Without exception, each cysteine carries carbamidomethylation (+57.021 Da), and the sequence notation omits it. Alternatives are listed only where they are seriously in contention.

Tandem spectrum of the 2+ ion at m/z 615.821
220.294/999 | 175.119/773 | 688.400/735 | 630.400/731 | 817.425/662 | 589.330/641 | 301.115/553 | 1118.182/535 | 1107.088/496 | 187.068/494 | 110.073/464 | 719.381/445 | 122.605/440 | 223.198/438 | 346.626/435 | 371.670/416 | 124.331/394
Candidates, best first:
1. GENLEVTEAIR (prob. 99%)
Modifications: none | Calculated monoisotopic mass: 1229.6252 Da | Explained intensity: 33% | Cleavages seen: 5 of 10 | Taxon: Streptococcus pneumoniae | Neutral mass: 1229.627 Da | Residues whose order the peaks leave open: G1-E2, L4-E5, T7-I10
Assignments: y1 = 175.119, b2 = 187.068, b3 = 301.115, y5 = 589.330, y6 = 688.400

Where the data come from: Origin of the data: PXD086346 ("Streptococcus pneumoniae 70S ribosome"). The sample originates from Streptococcus pneumoniae TIGR4. Sample details: strain: TIGR4; material: purified 70S ribosome; genotype: wild type; extract: in-gel trypsin digest, three gel slices. Enzyme: trypsin. Spectra were acquired on Q Exactive HF.